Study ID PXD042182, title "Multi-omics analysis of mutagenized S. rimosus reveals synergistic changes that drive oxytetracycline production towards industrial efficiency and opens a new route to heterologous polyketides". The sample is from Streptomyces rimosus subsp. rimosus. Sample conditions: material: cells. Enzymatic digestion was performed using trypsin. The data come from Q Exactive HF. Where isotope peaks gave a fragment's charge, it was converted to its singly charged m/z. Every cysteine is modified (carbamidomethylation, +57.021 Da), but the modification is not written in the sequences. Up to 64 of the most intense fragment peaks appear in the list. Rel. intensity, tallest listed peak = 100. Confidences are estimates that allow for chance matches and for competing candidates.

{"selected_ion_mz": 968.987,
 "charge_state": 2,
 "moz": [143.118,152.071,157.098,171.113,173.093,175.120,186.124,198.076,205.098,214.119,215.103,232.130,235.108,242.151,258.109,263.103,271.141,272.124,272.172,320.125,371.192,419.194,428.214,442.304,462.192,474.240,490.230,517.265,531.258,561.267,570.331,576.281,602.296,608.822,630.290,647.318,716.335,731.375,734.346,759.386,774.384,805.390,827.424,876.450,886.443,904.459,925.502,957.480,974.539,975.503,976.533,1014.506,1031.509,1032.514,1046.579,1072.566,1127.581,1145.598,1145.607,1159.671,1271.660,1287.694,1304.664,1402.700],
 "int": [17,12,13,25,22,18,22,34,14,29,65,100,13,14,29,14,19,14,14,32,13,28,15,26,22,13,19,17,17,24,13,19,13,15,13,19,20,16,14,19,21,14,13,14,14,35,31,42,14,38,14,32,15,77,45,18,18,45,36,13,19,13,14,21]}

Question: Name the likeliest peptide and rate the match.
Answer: AVGQGYASGLAGIAADFGVNV (prob. 99%)

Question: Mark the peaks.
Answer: 232.13 y2 | 171.11 b2 | 576.28 b6 | 647.32 b7 | 734.35 b8 | 904.46 b10 | 975.50 b11 | 1032.51 b12 | 1145.60 b13 | 1402.70 b16 | 214.12 y2-H2O | 215.10 y2-NH3 | 371.19 y4-NH3 | 774.38 y8-H2O | 630.29 b7-NH3 | 716.34 b8-H2O | 886.44 b10-H2O | 957.48 b11-H2O | 1014.51 b12-H2O | 1127.58 b13-H2O | 143.12 a2 | 157.10 internal-VG | 205.10 internal-FG | 235.11 internal-YA | 242.15 internal-GLA | 258.11 internal-AAD | 263.10 internal-DF | 271.14 internal-GVN | 320.13 internal-DFG | 419.19 internal-DFGV